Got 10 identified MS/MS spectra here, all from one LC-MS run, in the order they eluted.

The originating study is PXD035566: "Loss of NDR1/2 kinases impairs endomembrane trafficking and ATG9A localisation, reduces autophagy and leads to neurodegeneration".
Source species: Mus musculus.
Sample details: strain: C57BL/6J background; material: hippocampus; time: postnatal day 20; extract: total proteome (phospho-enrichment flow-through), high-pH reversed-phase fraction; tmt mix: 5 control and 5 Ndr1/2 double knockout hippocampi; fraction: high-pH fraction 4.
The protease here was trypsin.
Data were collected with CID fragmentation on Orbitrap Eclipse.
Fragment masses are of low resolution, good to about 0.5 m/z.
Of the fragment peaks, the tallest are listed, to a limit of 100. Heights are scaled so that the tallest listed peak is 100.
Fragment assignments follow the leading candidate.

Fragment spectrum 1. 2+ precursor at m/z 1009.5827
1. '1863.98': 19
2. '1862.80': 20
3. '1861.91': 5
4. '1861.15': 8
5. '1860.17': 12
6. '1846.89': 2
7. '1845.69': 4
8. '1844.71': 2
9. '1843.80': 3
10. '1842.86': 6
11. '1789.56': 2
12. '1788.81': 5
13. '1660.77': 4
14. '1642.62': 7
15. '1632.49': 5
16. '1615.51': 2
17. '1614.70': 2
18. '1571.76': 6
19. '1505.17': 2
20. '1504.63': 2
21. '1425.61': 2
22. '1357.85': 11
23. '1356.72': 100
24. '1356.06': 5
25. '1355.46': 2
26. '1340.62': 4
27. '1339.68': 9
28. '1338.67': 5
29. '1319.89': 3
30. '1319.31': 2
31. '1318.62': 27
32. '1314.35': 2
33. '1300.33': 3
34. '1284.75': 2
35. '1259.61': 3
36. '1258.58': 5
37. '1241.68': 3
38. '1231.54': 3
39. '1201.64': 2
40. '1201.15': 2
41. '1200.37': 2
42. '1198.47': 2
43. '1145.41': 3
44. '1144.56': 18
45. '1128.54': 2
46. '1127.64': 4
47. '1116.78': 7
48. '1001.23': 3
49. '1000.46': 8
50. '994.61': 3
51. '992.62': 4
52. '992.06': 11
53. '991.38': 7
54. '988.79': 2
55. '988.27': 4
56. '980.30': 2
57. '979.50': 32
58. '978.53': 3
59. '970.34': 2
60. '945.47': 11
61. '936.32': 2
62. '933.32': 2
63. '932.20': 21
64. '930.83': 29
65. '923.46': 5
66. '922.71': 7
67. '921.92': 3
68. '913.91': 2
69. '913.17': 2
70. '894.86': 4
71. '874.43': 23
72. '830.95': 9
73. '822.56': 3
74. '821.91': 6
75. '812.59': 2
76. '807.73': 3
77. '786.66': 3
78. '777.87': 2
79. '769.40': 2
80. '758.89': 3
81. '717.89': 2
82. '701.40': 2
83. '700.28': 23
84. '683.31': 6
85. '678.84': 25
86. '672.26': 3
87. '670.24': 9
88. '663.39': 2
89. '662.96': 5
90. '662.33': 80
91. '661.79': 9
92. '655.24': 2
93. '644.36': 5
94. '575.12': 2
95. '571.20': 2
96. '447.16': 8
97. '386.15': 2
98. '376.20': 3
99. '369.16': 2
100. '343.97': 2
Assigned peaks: 376.20: y1, 447.16: y2, 575.12: y3, 662.33: y4, 874.43: y6, 1231.54: y7, 1318.62: y8, 386.15: b1, 700.28: b4, 1144.56: b6, 1241.68: b7, 1356.72: b8, 678.84: b8^2+, 1571.76: b10, 644.36: y4-H2O, 683.31: b4-NH3, 1127.64: b6-NH3, 1338.67: b8-H2O, 1339.68: b8-NH3, 672.26: a4, 670.24: b8-NH3^2+ or b8-H2O^2+, 1000.46: p-H2O^2+, 701.40: b4 isotope, 1128.54: b6-NH3 isotope, 1145.41: b6 isotope, 1340.62: b8-NH3 isotope, 1357.85: b8 isotope
Match: [TMT6plex]-RQGESK[TMT6plex]PDSQAK[TMT6plex] (99%)
Modifications: a TMT 6/10/11-plex tag on the N-terminus, a TMT 6/10/11-plex tag on K6 and a TMT 6/10/11-plex tag on K12
Molecular formula: C77[13C]12H151N22[15N]3O27
Precursor error: -0.8 ppm
Explained intensity: 51%
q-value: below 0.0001
Order not fixed by the main ion series: Q2-E4

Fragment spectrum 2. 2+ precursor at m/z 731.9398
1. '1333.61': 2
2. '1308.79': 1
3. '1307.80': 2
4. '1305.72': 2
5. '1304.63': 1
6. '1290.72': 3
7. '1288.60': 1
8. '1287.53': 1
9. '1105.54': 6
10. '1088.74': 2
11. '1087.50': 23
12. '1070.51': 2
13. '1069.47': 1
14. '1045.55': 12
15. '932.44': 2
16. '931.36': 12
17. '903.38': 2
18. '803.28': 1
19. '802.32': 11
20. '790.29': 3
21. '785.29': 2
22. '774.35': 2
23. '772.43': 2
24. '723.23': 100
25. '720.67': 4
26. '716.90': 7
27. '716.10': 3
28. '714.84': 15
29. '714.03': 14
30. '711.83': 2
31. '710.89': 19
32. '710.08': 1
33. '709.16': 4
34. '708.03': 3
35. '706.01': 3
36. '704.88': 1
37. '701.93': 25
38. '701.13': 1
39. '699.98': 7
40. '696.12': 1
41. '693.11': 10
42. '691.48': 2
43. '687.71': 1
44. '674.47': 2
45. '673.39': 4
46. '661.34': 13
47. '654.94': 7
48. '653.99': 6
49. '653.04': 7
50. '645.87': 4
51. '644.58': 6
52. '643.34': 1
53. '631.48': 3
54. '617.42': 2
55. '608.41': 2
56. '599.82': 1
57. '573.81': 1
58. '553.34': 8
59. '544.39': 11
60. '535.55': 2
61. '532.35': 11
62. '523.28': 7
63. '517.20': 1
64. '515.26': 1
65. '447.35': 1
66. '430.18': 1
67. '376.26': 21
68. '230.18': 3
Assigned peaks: 376.26: y1, 532.35: y2, 661.34: y3, 790.29: y4, 673.39: b4, 802.32: b5, 931.36: b6, 1087.50: b7, 544.39: b7^2+, 772.43: y4-H2O, 723.23: p-H2O^2+, 674.47: b4 isotope, 803.28: b5 isotope, 932.44: b6 isotope
Match: [TMT6plex]-SLSREERK[TMT6plex] (99%)
Modifications: a TMT 6/10/11-plex tag on the N-terminus and a TMT 6/10/11-plex tag on K8
Molecular formula: C56[13C]8H113N17[15N]2O19
Precursor error: -1.3 ppm
Explained intensity: 48%
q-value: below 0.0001
Source protein: LanC-like protein 2 (Lancl2, Q9JJK2)
Order not fixed by the main ion series: S1-R4

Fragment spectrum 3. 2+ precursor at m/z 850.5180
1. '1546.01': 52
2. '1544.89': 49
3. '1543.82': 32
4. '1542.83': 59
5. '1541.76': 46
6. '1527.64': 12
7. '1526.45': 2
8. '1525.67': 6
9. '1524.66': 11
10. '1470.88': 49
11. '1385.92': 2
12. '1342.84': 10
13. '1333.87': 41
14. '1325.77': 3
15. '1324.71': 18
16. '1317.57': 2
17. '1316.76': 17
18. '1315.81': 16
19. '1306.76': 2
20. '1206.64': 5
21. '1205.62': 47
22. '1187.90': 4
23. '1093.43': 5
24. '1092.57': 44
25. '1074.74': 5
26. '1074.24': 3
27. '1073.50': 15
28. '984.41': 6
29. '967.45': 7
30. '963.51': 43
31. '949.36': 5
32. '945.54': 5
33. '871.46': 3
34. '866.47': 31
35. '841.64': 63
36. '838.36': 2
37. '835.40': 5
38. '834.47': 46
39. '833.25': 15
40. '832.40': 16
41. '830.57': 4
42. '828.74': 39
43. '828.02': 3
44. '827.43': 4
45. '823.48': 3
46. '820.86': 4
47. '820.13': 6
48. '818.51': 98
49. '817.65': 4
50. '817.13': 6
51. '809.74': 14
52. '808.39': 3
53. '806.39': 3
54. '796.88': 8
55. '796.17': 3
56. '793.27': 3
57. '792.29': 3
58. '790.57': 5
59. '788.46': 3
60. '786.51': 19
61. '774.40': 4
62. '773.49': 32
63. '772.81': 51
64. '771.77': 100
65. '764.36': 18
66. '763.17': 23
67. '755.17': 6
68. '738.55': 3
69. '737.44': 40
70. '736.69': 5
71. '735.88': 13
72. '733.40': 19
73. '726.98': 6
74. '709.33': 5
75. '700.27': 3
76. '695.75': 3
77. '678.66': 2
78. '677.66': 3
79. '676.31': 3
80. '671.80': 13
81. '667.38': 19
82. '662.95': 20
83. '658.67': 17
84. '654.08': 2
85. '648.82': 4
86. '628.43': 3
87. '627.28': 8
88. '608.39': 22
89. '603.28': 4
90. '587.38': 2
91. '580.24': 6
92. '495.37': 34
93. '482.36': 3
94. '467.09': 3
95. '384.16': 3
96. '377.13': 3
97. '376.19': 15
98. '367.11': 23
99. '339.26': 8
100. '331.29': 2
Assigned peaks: 376.19: y1, 733.40: y2, 834.47: y3, 963.51: y4, 482.36: y4^2+, 1092.57: y5, 1205.62: y6, 603.28: y6^2+, 1333.87: y7, 667.38: y7^2+, 367.11: b1, 495.37: b2, 608.39: b3, 737.44: b4, 866.47: b5, 967.45: b6, 1324.71: b7, 662.95: b7^2+, 945.54: y4-H2O, 1316.76: y7-NH3, 949.36: b6-H2O, 1306.76: b7-H2O, 339.26: a1, 580.24: a3, 709.33: a4, 838.36: a5, 841.64: p-H2O^2+, 377.13: y1 isotope, 738.55: b4 isotope, 835.40: y3 isotope, 1093.43: y5 isotope, 1206.64: y6 isotope, 1317.57: y7-NH3 isotope, 1325.77: b7 isotope
Match: [TMT6plex]-HQLEETK[TMT6plex]K[TMT6plex] (99%)
Modifications: a TMT 6/10/11-plex tag on the N-terminus, a TMT 6/10/11-plex tag on K7 and a TMT 6/10/11-plex tag on K8
Molecular formula: C67[13C]12H133N16[15N]3O21
Precursor error: -1.3 ppm
Explained intensity: 39%
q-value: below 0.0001
Source protein: Oxysterol-binding protein 1 (Osbp, Q3B7Z2)
Order not fixed by the main ion series: none

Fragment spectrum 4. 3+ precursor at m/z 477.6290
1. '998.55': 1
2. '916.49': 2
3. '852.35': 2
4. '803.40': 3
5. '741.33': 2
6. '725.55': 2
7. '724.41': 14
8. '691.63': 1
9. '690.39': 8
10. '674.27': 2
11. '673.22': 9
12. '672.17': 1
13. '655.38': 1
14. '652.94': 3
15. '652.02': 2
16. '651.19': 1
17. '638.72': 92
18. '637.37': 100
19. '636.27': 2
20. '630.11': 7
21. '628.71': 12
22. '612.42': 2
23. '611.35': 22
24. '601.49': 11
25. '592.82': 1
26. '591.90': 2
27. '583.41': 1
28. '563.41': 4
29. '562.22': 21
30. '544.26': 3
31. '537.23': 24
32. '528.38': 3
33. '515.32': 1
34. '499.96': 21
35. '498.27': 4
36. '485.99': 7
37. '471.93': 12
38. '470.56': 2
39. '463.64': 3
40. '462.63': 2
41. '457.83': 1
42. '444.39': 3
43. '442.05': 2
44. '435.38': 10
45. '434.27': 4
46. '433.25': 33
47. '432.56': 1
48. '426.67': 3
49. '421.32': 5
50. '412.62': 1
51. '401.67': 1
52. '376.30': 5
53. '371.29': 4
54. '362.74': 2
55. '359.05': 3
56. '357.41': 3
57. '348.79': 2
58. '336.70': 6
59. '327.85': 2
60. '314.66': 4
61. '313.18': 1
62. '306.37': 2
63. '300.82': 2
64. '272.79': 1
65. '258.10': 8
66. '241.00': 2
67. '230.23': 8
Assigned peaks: 376.30: y1, 433.25: y2, 562.22: y3, 690.39: y4, 803.40: y5, 537.23: y7^2+, 314.66: b3^2+, 371.29: b4^2+, 435.38: b5^2+, 998.55: b6, 499.96: b6^2+, 544.26: y3-H2O, 336.70: y4-H2O^2+, 498.27: b2-NH3, 611.35: b3-NH3, 724.41: b4-NH3, 471.93: p-H2O^3+, 434.27: y2 isotope, 563.41: y3 isotope, 612.42: b3-NH3 isotope, 725.55: b4-NH3 isotope
Match: [TMT6plex]-ERLIQEGK[TMT6plex] (99%)
Modifications: a TMT 6/10/11-plex tag on the N-terminus and a TMT 6/10/11-plex tag on K8
Molecular formula: C57[13C]8H113N15[15N]2O18
Precursor error: -0.5 ppm
Explained intensity: 39%
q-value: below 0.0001
Source protein: NADH dehydrogenase [ubiquinone] 1 beta subcomplex subunit 4 (Ndufb4, Q9CQC7)
Order not fixed by the main ion series: R2-L3

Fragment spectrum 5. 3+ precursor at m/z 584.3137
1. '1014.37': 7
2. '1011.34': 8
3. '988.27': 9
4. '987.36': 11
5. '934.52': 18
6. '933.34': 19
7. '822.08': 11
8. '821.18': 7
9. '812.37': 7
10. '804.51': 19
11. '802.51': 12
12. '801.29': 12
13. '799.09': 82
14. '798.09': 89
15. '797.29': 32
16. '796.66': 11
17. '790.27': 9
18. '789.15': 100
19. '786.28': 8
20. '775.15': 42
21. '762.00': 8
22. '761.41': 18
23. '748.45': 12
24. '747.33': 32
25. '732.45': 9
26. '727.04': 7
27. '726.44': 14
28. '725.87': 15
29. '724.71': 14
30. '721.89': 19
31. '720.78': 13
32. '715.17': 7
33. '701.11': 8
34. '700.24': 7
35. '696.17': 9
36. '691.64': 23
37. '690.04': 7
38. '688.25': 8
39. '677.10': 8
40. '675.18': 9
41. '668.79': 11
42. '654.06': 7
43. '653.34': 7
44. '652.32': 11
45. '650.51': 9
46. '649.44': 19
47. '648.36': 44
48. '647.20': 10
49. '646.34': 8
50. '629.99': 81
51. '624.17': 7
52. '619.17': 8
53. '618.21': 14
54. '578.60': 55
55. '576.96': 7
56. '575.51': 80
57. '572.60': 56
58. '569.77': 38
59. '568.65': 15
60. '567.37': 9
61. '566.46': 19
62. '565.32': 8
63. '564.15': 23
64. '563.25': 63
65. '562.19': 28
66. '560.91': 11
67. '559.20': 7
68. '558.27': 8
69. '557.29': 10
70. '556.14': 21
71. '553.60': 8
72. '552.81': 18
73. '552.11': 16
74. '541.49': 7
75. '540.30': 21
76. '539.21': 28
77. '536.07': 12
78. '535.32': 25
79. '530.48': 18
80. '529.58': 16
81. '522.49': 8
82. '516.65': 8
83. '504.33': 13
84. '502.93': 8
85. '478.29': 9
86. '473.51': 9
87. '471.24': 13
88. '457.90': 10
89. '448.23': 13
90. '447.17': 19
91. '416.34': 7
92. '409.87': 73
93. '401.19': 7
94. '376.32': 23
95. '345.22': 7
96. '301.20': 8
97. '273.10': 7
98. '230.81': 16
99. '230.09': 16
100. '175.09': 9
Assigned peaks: 175.09: y1, 230.81: y3^2+, 409.87: y6^2+, 502.93: y8^2+, 652.32: y11^2+, 725.87: y12^2+, 301.20: b1, 535.32: b3, 648.36: b4, 747.33: b5, 804.51: b6, 646.34: b10^2+, 724.71: b11^2+, 789.15: b12^2+, 700.24: y5-NH3, 273.10: a1, 578.60: p-H2O^3+, 649.44: b4 isotope, 748.45: b5 isotope
Match: [TMT6plex]-AFSLVGETQERER (99%)
Modifications: a TMT 6/10/11-plex tag on the N-terminus
Molecular formula: C72[13C]4H124N21[15N]O25
Precursor error: -1.1 ppm
Explained intensity: 25%
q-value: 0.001
Source protein: PH and SEC7 domain-containing protein 3 (Psd3, Q2PFD7)
Order not fixed by the main ion series: T8-E10

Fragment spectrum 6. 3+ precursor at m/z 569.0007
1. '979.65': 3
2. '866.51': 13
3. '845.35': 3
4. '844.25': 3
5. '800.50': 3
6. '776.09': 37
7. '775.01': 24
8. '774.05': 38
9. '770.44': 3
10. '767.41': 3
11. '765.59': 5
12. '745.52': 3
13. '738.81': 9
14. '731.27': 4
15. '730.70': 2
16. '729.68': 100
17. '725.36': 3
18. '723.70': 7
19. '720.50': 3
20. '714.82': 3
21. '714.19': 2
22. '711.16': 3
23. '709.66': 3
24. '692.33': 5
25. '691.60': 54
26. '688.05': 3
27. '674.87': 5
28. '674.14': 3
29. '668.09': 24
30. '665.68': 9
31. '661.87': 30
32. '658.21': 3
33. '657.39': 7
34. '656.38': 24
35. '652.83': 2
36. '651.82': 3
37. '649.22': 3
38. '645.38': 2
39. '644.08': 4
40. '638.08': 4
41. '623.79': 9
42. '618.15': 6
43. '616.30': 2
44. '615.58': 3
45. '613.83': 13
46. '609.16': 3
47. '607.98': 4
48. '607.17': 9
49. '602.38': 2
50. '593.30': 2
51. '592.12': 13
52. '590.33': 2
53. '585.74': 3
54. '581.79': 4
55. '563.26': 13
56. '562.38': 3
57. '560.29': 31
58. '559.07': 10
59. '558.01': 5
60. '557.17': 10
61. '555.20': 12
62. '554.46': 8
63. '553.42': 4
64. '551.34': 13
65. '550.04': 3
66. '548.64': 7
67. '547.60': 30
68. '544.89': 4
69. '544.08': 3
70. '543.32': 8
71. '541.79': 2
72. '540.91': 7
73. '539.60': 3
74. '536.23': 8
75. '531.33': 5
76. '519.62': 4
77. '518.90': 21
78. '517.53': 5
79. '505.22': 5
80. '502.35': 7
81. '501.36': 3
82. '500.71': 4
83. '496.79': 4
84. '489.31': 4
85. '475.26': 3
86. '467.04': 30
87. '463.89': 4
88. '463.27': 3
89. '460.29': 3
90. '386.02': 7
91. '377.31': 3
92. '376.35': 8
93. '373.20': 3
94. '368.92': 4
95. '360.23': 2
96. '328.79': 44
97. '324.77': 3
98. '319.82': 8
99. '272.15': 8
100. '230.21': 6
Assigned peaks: 376.35: y1, 467.04: y6^2+, 623.79: y9^2+, 460.29: b2, 557.17: b8^2+, 665.68: b10^2+, 656.38: b10-H2O^2+, 592.12: b9-H2O^2+ or y3, 563.26: p-H2O^3+
Match: [TMT6plex]-TEALEALRSEK[TMT6plex] (90%)
Modifications: a TMT 6/10/11-plex tag on the N-terminus and a TMT 6/10/11-plex tag on K11
Molecular formula: C68[13C]8H131N17[15N]2O24
Precursor error: -1.2 ppm
Explained intensity: 13%
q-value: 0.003
Source protein: Golgin subfamily A member 5 (Golga5, Q9QYE6)
Order not fixed by the main ion series: T1-E2, A3-E5, A6-R8, S9-E10

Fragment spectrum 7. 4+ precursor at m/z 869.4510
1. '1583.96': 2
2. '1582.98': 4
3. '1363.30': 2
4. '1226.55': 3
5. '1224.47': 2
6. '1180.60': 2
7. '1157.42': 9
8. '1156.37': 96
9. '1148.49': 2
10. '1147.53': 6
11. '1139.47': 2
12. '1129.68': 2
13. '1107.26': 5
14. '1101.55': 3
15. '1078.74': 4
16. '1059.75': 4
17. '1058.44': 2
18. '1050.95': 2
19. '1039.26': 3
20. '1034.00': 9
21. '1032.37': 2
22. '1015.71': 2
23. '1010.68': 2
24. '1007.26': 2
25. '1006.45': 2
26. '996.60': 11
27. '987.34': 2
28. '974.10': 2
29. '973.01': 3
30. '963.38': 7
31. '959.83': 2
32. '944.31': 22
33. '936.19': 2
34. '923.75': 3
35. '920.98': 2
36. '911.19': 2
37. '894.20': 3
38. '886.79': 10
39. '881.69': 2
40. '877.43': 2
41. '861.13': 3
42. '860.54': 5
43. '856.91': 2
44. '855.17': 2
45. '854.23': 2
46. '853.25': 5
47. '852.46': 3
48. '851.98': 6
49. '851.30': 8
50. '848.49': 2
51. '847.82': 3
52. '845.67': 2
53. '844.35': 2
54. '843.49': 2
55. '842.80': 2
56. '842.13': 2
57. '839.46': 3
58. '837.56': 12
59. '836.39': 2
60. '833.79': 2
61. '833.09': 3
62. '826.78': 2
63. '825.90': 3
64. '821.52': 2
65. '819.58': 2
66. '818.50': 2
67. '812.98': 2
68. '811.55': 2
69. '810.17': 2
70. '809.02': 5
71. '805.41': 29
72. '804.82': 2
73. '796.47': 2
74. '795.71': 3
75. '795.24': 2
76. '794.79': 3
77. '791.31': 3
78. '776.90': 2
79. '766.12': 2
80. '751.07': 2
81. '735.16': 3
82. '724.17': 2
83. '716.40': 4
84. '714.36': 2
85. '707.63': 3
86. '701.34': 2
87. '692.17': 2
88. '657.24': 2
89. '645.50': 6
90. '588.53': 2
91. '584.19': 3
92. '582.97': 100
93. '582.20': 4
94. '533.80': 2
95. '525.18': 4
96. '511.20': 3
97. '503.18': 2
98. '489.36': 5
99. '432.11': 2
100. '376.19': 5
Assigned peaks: 376.19: y1, 489.36: y2, 588.53: y3, 645.50: y4, 716.40: y5, 886.79: y14^2+, 1050.95: y17^2+, 1156.37: y19^2+, 582.97: b8^2+, 996.60: b25^3+, 1034.00: b26^3+, 944.31: y15^2+ or b23^3+
Match: [TMT6plex]-NSFERGEDPLVDDQNERDINSVAGVLK[TMT6plex] (99%)
Modifications: a TMT 6/10/11-plex tag on the N-terminus and a TMT 6/10/11-plex tag on K27
Molecular formula: C142[13C]8H242N40[15N]2O52
Precursor error: -1.2 ppm
Explained intensity: 50%
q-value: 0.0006
Source protein: SLIT-ROBO Rho GTPase-activating protein 3 (Srgap3, Q812A2)
Order not fixed by the main ion series: N1-D8, P9-L10, V11-D13, Q14-V22

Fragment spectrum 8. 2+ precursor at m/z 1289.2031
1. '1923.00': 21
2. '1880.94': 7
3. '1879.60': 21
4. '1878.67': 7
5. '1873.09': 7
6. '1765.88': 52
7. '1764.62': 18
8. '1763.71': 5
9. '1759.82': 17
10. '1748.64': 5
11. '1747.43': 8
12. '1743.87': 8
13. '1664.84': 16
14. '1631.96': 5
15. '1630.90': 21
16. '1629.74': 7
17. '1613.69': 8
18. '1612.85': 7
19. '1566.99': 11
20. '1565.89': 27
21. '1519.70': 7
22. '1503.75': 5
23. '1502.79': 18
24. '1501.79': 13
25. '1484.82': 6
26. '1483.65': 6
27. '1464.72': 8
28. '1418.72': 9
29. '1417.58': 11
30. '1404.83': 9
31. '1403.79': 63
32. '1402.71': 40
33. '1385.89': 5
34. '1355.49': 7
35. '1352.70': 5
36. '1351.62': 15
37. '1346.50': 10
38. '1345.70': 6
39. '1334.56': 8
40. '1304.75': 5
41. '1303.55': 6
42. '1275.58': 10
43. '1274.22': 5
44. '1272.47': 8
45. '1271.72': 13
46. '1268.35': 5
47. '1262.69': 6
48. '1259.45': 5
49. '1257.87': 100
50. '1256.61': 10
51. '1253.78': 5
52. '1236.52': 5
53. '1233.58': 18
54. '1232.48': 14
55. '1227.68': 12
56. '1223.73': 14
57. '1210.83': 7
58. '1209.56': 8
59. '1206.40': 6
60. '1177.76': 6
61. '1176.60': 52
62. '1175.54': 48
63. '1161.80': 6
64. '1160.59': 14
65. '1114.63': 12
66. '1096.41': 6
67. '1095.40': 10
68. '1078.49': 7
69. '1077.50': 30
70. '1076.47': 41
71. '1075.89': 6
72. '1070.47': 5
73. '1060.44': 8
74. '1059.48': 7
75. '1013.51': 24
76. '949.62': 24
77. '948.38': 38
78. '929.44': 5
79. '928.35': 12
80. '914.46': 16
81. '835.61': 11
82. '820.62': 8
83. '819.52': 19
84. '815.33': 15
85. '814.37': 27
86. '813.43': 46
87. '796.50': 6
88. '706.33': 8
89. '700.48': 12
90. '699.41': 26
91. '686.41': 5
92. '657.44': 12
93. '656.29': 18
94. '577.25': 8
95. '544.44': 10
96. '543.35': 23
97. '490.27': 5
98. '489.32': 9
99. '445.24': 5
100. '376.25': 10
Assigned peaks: 376.25: y1, 489.32: y2, 699.41: y4, 813.43: y5, 928.35: y6, 1160.59: y8, 1345.70: y10, 1402.71: y11, 1501.79: y12, 1629.74: y13, 543.35: b3, 656.29: b4, 819.52: b5, 948.38: b6, 1076.47: b7, 1175.54: b8, 1232.48: b9, 1303.55: b10, 1417.58: b11, 1764.62: b14, 1878.67: b15, 796.50: y5-NH3, 1256.61: y9-H2O, 1483.65: y12-H2O, 1612.85: y13-NH3, 1275.58: a10, 544.44: b3 isotope, 700.48: y4 isotope, 814.37: y5 isotope, 820.62: b5 isotope, 929.44: y6 isotope, 1077.50: b7 isotope, 1418.72: b11 isotope, 1613.69: y13-NH3 isotope
Match: [TMT6plex]-AIEIYEQVGANTMDNPLLK[TMT6plex] (99%)
Modifications: a TMT 6/10/11-plex tag on the N-terminus and a TMT 6/10/11-plex tag on K19
Molecular formula: C109[13C]8H191N25[15N]2O35S
Precursor error: -0.4 ppm
Explained intensity: 39%
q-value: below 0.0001
Source protein: Beta-soluble NSF attachment protein (Napb, P28663)
Order not fixed by the main ion series: A1-E3, T12-M13, P16-L17

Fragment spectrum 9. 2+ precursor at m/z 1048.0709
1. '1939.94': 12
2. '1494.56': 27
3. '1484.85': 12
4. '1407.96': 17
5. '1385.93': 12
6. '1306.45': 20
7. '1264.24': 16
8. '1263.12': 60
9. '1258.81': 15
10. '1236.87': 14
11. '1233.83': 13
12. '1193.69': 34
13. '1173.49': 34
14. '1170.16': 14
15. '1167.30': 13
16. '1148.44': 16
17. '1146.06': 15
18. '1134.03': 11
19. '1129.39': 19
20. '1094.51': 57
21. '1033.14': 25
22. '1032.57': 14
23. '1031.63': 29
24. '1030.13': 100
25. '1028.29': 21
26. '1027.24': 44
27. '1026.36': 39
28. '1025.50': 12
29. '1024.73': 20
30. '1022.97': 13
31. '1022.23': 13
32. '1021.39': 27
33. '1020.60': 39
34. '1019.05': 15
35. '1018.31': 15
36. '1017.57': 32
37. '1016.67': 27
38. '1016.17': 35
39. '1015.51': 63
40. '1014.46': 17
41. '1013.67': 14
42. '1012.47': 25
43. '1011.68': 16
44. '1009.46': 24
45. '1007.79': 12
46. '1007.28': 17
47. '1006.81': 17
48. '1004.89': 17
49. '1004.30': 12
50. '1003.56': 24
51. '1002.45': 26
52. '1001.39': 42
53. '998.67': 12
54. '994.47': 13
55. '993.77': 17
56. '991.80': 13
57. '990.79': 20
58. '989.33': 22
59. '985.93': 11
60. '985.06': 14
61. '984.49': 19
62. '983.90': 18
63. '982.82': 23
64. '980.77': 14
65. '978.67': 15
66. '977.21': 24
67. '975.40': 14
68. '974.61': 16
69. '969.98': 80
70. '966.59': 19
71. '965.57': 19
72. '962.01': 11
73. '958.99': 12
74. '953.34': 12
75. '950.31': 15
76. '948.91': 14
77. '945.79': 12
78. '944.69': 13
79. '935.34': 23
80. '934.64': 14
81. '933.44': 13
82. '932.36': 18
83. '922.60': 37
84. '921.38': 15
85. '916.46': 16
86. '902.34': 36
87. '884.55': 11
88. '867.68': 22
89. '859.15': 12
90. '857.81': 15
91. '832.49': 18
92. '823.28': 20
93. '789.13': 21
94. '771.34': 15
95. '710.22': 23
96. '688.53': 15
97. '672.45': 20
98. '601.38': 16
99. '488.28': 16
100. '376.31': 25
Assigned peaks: 376.31: y1, 710.22: y4, 823.28: y5, 922.60: y6, 1094.51: y8, 1193.69: y9, 1306.45: y10, 1494.56: y12, 488.28: b2, 601.38: b3, 688.53: b4, 902.34: b6, 1001.39: b7, 1173.49: b9, 771.34: b5-H2O, 884.55: b6-H2O, 1002.45: b7 isotope
Match: [TMT6plex]-EEISTLVGDVLSSC[Carbamidomethyl]K[TMT6plex] (99%)
Modifications: a TMT 6/10/11-plex tag on the N-terminus, carbamidomethylation on C14 and a TMT 6/10/11-plex tag on K15
Molecular formula: C84[13C]8H157N19[15N]2O31S
Precursor error: -0.6 ppm
Explained intensity: 21%
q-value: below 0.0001
Source protein: tRNA (guanine(6)-N(2))-methyltransferase THUMP3 (Thumpd3, P97770)
Order not fixed by the main ion series: E1-E2, G8-D9, S12-C14

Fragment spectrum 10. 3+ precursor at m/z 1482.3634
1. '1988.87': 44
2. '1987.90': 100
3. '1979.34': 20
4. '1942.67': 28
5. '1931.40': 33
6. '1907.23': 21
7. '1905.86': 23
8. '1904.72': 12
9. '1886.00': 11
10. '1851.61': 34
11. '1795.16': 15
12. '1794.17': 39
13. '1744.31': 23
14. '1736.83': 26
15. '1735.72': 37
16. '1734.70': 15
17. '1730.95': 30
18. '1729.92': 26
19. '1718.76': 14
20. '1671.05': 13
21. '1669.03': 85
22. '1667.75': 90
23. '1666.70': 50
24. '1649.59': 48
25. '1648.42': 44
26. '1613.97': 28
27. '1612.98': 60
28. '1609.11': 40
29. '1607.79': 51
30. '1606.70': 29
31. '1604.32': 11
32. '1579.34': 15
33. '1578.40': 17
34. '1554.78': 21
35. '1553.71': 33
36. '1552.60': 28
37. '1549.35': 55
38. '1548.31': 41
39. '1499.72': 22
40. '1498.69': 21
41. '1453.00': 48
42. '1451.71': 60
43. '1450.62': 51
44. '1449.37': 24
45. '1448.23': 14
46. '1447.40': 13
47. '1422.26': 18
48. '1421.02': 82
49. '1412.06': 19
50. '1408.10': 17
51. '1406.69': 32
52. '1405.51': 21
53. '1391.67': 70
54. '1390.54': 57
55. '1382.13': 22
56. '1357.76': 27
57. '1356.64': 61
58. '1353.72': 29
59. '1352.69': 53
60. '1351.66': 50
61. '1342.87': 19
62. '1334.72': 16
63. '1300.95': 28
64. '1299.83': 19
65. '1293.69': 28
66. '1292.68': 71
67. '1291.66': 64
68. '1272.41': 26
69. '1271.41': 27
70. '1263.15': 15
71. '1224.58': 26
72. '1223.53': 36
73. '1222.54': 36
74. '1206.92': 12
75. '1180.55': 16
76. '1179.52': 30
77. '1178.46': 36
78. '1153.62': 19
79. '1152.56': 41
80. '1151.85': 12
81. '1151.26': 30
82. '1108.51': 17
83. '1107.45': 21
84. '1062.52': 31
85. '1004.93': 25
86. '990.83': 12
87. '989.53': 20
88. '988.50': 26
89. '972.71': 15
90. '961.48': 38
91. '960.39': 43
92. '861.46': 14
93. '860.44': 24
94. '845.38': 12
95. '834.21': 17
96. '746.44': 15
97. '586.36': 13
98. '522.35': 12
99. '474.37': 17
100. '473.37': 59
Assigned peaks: 473.37: y2, 586.36: y3, 746.44: y4, 860.44: y5, 988.50: y6, 1222.54: y8, 1351.66: y9, 1450.62: y10, 1606.70: y12, 1734.70: y13, 1390.54: y22^2+, 1447.40: y23^2+, 522.35: b2, 845.38: b5, 960.39: b6, 1107.45: b7, 1178.46: b8, 1291.66: b9, 1405.51: b10, 1552.60: b11, 1666.70: b12, 1206.92: b18^2+, 1271.41: b19^2+, 1299.83: b20^2+, 474.37: y2 isotope, 861.46: y5 isotope, 989.53: y6 isotope, 1108.51: b7 isotope, 1179.52: b8 isotope, 1352.69: y9 isotope, 1553.71: b11 isotope
Match: [TMT6plex]-YEVSHDFAINFNPEDDEC[Carbamidomethyl]EGIQGVVEAYQNC[Carbamidomethyl]LPK[TMT6plex] (99%)
Modifications: a TMT 6/10/11-plex tag on the N-terminus, carbamidomethylation on C18, carbamidomethylation on C31 and a TMT 6/10/11-plex tag on K34
Molecular formula: C189[13C]8H292N46[15N]2O65S2
Precursor error: +0.3 ppm
Explained intensity: 29%
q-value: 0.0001
Source protein: Copine-7 (Cpne7, Q0VE82)
Order not fixed by the main ion series: Y1-E2, V3-H5, P13-C18, G23-V24, A27-Y28, P33-K34